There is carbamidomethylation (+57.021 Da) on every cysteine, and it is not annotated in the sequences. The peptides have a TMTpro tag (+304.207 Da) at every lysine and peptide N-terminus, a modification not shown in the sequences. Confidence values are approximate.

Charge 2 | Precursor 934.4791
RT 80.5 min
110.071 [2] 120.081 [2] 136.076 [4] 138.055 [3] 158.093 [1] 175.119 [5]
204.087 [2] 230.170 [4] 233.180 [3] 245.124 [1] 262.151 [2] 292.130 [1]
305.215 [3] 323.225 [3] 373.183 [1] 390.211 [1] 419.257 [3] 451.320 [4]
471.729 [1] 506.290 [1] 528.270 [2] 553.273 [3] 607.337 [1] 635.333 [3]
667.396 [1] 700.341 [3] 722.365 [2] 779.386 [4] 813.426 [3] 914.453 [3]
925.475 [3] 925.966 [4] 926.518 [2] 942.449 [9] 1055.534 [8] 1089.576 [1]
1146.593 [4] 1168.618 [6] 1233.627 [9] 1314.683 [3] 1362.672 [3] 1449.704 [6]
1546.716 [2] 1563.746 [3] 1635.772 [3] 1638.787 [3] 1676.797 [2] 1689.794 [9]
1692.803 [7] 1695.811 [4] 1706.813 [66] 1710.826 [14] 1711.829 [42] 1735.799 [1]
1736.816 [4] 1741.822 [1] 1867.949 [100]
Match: NSESGYILFYQSR - 99%
Modifications: only the fixed ones | Elemental formula: C78[13C]7H127N19[15N]2O26 | Matched intensity: 52% | Bonds covered: 12 of 12
Peaks accounted for: 175.12 y1 +R; 262.15 y2 +S; 390.21 y3 +Q; 553.27 y4 +Y; 700.34 y5 +F; 813.43 y6 +L; 926.52 y7 +I; 1089.58 y8 +Y; 1146.59 y9 +G; 1233.63 y10 +S; 1362.67 y11 +E; 1449.70 y12 +S; 419.26 b1 +N; 506.29 b2 +S; 635.33 b3 +E; 722.37 b4 +S; 779.39 b5 +G; 942.45 b6 +Y; 1055.53 b7 +I; 1168.62 b8 +L; 158.09 y1-NH3; 245.12 y2-NH3; 373.18 y3-NH3; 607.34 a3; 914.45 a6; 925.48 prec-H2O²⁺; 925.97 prec-NH3²⁺; 1867.95 prec; 120.08 imm F; 136.08 imm Y; 305.22 cleaved tag

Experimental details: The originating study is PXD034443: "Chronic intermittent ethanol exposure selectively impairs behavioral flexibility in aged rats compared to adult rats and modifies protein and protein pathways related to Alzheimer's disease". Material from Rattus norvegicus was analysed. The sample: material: hippocampus; time: young adult (8 weeks old at start); tmt mix: ethanol gavage and water gavage rats; fraction: 5. The digest was prepared with trypsin. Tandem mass spectra were obtained on Q Exactive HF.